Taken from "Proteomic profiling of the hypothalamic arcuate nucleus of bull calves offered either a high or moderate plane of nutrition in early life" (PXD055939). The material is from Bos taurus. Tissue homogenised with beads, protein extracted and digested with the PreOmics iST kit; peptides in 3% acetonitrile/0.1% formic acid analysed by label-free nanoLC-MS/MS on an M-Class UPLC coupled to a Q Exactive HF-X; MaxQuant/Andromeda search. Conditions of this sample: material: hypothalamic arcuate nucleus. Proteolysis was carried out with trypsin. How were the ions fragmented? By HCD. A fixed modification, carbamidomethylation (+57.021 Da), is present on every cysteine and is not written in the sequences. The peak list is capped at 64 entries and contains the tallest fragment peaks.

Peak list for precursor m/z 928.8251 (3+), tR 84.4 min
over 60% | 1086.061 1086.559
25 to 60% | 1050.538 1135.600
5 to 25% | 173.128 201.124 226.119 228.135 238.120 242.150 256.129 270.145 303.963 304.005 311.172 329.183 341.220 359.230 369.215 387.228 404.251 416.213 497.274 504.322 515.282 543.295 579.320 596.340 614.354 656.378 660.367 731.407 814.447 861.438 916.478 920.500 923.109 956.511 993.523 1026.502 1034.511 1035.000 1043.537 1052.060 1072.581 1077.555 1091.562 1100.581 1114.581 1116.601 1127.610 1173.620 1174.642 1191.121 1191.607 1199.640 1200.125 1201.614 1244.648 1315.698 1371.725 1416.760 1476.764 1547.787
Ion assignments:
mz,ion
956.511,y8
1043.537,y9
1100.581,y10
1476.764,y13
1547.787,y14
993.523,y18++
1050.538,y19++
1086.061,y20++
1135.600,y21++
1199.640,y22++
387.228,b4
515.282,b5
614.354,b6
1026.502,y9-NH3
920.500,y17-NH3++
1077.555,y20-NH3++
1191.121,y22-NH3++
256.129,b3-H2O
369.215,b4-H2O
497.274,b5-H2O
596.340,b6-H2O
359.230,a4
311.172,SLQ-H2O internal
329.183,SLQ internal
341.220,LQV internal
416.213,SSLQ internal
1086.559,y20++ isotope
Interpretation: VSSLQVANEPVLAFTQGSPERDALQK
Match probability: 0.90
PTMs: none
Calculated monoisotopic mass: 2783.4454 Da
Error: +2.9 ppm
Intensity explained: 56%
Bonds covered: 10 of 25
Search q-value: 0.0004
Protein match: Delta-1-pyrroline-5-carboxylate dehydrogenase, mitochondrial (ALDH4A1, A7YWE4)
Position in protein: 27-52
Species: Bos taurus